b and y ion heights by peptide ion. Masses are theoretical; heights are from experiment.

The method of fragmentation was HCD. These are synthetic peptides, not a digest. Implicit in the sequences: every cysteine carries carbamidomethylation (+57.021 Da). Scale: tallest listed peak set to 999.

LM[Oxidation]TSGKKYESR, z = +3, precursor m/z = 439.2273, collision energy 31
BEGIN PEAKS
175.119   39 (y1),
261.127   90 (b2),
262.151   193 (y2),
277.632   15 (y4^2),
341.680   55 (y5^2),
362.174   15 (b3),
381.713   15 (b7^2),
391.194   100 (y3),
405.727   32 (y6^2),
434.238   105 (y7^2),
477.754   239 (y8^2),
528.278   999 (y9^2),
554.257   317 (y4),
601.795   551 (y10^2),
682.352   182 (y5),
810.447   19 (y6),
867.468   49 (y7),
954.500   37 (y8)
END PEAKS

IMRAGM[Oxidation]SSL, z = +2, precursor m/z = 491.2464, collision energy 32
BEGIN PEAKS
132.102   650 (y1),
219.134   647 (y2),
245.132   92 (b2),
265.149   45 (b5^2),
306.166   73 (y3),
338.667   377 (b6^2),
382.183   141 (b7^2),
401.233   269 (b3),
472.270   82 (b4),
529.292   310 (b5),
581.260   32 (y6),
676.327   999 (b6),
737.361   399 (y7),
763.359   584 (b7),
850.391   677 (b8),
868.402   528 (y8)
END PEAKS

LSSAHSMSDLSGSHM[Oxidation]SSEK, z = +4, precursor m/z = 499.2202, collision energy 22
BEGIN PEAKS
147.113   10 (y1),
201.123   82 (b2),
367.661   6 (y6^2),
439.687   21 (y8^2),
458.695   8 (b9^2),
483.203   66 (y9^2),
539.745   27 (y10^2),
545.896   53 (y15^3),
569.575   30 (y16^3),
597.255   35 (y5),
597.259   35 (y11^2),
598.586   474 (y17^3),
627.596   999 (y18^3),
640.775   44 (y12^2),
706.295   16 (y13^2),
734.314   6 (y6),
749.811   30 (y14^2),
916.383   10 (b9)
END PEAKS

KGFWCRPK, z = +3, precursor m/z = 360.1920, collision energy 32
BEGIN PEAKS
147.113   223 (y1),
186.124   41 (b2),
244.166   224 (y2),
280.652   25 (y4^2),
333.192   34 (b3),
373.692   169 (y5^2),
400.267   197 (y3),
418.205   63 (b6^2),
447.226   74 (y6^2),
475.737   90 (y7^2),
519.271   20 (b4),
560.297   999 (y4),
679.302   67 (b5),
746.377   831 (y5)
END PEAKS

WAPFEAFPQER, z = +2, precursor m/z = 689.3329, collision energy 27
BEGIN PEAKS
175.119   15 (y1),
258.124   93 (b2),
304.162   5 (y2),
355.176   10 (b3),
432.220   5 (y3),
438.714   1 (y7^2),
502.245   7 (b4),
512.248   23 (y8^2),
529.273   225 (y4),
560.775   999 (y9^2),
596.293   53 (y10^2),
631.287   12 (b5),
676.341   142 (y5),
702.325   12 (b6),
747.378   172 (y6),
849.393   8 (b7),
876.421   211 (y7),
946.446   4 (b8),
1023.489   99 (y8),
1120.542   218 (y9),
1191.579   16 (y10)
END PEAKS

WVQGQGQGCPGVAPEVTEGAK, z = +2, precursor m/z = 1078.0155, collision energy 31
BEGIN PEAKS
275.171   89 (y3),
286.155   135 (b2),
404.214   98 (y4),
414.214   114 (b3),
471.235   33 (b4),
505.262   246 (y5),
577.806   27 (y12^2),
599.294   80 (b5),
604.330   96 (y6),
656.315   102 (b6),
830.425   875 (y8),
901.463   586 (y9),
1000.531   39 (y10),
1001.426   82 (b9),
1057.552   38 (y11),
1154.605   999 (y12),
1314.636   84 (y13),
1325.606   26 (b13),
1371.657   241 (y14),
1499.716   28 (y15),
1556.737   185 (y16),
1741.817   93 (y18)
END PEAKS